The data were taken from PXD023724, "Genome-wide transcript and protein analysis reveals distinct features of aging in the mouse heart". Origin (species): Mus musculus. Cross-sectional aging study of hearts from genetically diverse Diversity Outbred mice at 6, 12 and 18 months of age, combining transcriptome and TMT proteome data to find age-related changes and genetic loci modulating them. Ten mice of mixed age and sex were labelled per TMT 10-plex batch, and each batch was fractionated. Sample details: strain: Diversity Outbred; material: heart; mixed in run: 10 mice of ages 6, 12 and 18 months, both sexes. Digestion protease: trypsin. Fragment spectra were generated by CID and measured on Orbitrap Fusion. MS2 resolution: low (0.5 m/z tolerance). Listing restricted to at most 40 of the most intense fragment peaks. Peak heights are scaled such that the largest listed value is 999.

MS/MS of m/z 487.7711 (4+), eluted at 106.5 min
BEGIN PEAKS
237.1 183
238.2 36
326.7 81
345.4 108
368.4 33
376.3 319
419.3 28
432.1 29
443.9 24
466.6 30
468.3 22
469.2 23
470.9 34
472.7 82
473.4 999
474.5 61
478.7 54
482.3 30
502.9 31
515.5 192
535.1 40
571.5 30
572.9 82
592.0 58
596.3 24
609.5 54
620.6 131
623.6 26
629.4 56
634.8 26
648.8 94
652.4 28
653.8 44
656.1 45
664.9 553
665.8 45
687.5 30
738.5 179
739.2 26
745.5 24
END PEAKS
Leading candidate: (tmt)-DGIHNLENIAFPK(tmt) plus a sodium ion in place of a proton (+21.982 Da), site not determined [good, 90%]
Protein: Proteasome subunit beta type-2 (Psmb2, Q9R1P3)
Organism: Mus musculus
Interpreted peaks:
  326.7 b4++
  345.4 b1
  376.3 y1
  473.4 y2
  474.5 y2 iso1
  515.5 b3
  572.9 b8++
  592.0 y8++
  620.6 y3
  629.4 b9++
  648.8 y9++
  664.9 b10++
  738.5 b11++